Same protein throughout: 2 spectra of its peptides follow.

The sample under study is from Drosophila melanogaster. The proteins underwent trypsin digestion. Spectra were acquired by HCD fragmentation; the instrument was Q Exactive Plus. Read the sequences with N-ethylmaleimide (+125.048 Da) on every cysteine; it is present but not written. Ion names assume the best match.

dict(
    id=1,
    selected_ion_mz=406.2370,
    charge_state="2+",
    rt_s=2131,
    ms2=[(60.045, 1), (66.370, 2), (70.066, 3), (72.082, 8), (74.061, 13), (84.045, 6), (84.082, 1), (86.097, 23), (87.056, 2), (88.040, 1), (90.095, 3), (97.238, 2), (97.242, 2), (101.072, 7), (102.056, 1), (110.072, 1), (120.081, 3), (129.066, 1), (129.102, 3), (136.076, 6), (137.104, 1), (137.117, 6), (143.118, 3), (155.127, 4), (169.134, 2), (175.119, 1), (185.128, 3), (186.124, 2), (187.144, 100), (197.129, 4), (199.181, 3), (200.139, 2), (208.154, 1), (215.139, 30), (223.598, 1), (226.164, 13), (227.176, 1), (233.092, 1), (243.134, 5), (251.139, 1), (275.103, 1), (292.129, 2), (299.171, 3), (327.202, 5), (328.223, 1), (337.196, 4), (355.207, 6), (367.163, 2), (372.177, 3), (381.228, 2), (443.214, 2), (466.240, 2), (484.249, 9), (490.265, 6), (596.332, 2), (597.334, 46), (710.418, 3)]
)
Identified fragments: a1 (74.061); immonium E-H2O (84.045); immonium L/I (86.097); immonium E (102.056); y1-H2O (137.117); y1 (155.127); a2 (187.144); b2-H2O (197.129); int(LL-CO) (199.181); y2-H2O (208.154); b2 (215.139); y2 (226.164); int(LL) (227.176); int(LE) (243.134); y5++ (299.171); b3 (328.223); y3-H2O (337.196); y3 (355.207); int(LEE) (372.177); int(LEEA) (443.214); y4-H2O (466.240); y4 (484.249); y5 (597.334); y6 (710.418)
Plausible peptides: {"TLLEEAK[+8.0142]": "high"}

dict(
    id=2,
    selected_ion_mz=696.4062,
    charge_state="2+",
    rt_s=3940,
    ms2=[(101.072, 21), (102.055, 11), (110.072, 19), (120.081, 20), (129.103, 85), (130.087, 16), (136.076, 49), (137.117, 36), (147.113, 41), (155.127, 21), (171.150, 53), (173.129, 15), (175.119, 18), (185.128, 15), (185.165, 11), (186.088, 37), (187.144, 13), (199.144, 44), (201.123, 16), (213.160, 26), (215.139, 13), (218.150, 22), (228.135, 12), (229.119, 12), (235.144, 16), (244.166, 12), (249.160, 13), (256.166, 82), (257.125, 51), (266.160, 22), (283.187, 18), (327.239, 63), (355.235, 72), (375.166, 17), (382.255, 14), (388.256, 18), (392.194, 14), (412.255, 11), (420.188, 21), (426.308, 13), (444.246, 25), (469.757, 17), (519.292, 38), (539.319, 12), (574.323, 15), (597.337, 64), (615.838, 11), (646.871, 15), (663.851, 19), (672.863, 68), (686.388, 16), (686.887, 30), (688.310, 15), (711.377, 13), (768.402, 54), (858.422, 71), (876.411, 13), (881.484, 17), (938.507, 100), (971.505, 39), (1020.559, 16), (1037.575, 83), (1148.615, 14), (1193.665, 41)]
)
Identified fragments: immonium H (110.072); y1-H2O (129.103); y1-NH3 (130.087); y1 (147.113); a2 (171.150); int(IA) (185.128); b2 (199.144); y2-NH3 (201.123); y2 (218.150); int(GIG) (228.135); b3 (256.166); a4 (327.239); b4 (355.235); y4 (388.256); y10++ (469.757); y11++ (519.292); y6 (574.323); y13++ (597.337); y14++ (646.871); y7 (711.377); y8 (768.402); y9 (881.484); y10 (938.507); y11 (1037.575); y13 (1193.665)
Plausible peptides: {"VVGVVGIGHAN[+0.9840]GIAK": "fairly high"}

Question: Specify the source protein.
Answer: RE12073p (Trabd, Q9VG01).

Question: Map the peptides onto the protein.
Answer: TLLEEAK (299-305), VVGVVGIGHANGIAK (464-478).

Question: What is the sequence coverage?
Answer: Residue count: 22 covered of 532 total (4%).